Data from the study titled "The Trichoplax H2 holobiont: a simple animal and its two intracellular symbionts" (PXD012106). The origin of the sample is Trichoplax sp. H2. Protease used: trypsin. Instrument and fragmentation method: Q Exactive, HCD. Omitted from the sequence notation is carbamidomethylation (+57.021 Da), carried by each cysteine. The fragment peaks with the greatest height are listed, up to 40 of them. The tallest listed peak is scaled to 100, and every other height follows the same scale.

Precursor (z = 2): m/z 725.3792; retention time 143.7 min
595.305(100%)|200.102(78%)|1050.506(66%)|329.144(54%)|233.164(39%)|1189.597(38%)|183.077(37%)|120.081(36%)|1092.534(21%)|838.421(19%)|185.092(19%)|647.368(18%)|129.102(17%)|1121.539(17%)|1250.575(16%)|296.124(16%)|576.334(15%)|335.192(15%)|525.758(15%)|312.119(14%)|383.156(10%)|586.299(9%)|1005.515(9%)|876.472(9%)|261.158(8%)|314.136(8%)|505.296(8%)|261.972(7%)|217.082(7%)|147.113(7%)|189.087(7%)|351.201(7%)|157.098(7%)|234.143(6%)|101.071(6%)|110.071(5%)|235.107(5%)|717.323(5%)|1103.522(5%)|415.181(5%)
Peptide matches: {"LFPSETQAAAVTSK": "90%"}
Chemical formula: C64H104N16O22
Monoisotopic mass: 1448.7511 Da
Error: -5.0 ppm
Intensity explained: 51%
Cleavages seen: 10 of 13
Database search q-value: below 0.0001
Precursor neutral mass: 1448.744 Da
Labelled peaks: Q immonium (101.071), F immonium (120.081), y1-H2O (129.102), y1 (147.113), int(PS-CO) (157.098), int(PS) (185.092), int(TS) (189.087), int(SE) (217.082), a2 (233.164), y2 (234.143), b2 (261.158), y3 (335.192), int(PSET) (415.181), y5 (505.296), y6 (576.334), y12-H2O(2+) (586.299), y12(2+) (595.305), y7 (647.368), y9 (876.472), y10 (1005.515), y11 (1092.534), y12 (1189.597)
Probably mixed in: AQEAPDTGDTIFGK, 2+, precursor 725.35. Ions: b2 (200.102), b3 (329.144), y3 (351.201), y8 (838.421), y10 (1050.506), y11 (1121.539), y12 (1250.575)